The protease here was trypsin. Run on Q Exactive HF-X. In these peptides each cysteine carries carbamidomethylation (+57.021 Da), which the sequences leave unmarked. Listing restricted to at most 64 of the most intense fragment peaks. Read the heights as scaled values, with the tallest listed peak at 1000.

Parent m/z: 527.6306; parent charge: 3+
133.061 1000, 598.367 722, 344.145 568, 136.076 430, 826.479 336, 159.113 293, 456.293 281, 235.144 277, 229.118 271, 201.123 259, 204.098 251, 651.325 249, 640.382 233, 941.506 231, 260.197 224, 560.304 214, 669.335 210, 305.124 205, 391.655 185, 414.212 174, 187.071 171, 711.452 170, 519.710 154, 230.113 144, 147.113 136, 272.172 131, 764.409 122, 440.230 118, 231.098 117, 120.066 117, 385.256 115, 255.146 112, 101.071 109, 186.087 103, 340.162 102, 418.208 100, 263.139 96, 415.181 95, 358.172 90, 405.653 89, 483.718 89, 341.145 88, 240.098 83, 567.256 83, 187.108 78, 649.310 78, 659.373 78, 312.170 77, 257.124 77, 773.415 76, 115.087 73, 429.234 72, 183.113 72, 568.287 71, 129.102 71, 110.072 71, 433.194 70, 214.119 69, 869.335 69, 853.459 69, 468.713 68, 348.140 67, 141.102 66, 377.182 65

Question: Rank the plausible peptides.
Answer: YIHLIPANVNADIK (confidence 99%)

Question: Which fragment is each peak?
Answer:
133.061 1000 none, 598.367 722 none, 344.145 568 none, 136.076 430 Imm-Y, 826.479 336 none, 159.113 293 none, 456.293 281 none, 235.144 277 none, 229.118 271 none, 201.123 259 none, 204.098 251 none, 651.325 249 none, 640.382 233 b5, 941.506 231 y9, 260.197 224 y2, 560.304 214 y5, 669.335 210 none, 305.124 205 none, 391.655 185 none, 414.212 174 b3, 187.071 171 none, 711.452 170 none, 519.710 154 none, 230.113 144 none, 147.113 136 y1, 272.172 131 none, 764.409 122 none, 440.230 118 none, 231.098 117 none, 120.066 117 none, 385.256 115 none, 255.146 112 b4-H2O^2+, 101.071 109 none, 186.087 103 none, 340.162 102 none, 418.208 100 none, 263.139 96 none, 415.181 95 none, 358.172 90 none, 405.653 89 none, 483.718 89 none, 341.145 88 none, 240.098 83 none, 567.256 83 none, 187.108 78 none, 649.310 78 none, 659.373 78 y6, 312.170 77 none, 257.124 77 none, 773.415 76 y7, 115.087 73 none, 429.234 72 y4-NH3, 183.113 72 none, 568.287 71 none, 129.102 71 y1-H2O, 110.072 71 Imm-H, 433.194 70 none, 214.119 69 none, 869.335 69 none, 853.459 69 none, 468.713 68 none, 348.140 67 none, 141.102 66 none, 377.182 65 none
Probably co-isolated: LDDLAAALPR (2+, m/z 527.80): 229.118 -> b2; 272.172 -> y2; 344.145 -> b3; 385.256 -> y3; 456.293 -> y4; 598.367 -> y6; 711.452 -> y7; 826.479 -> y8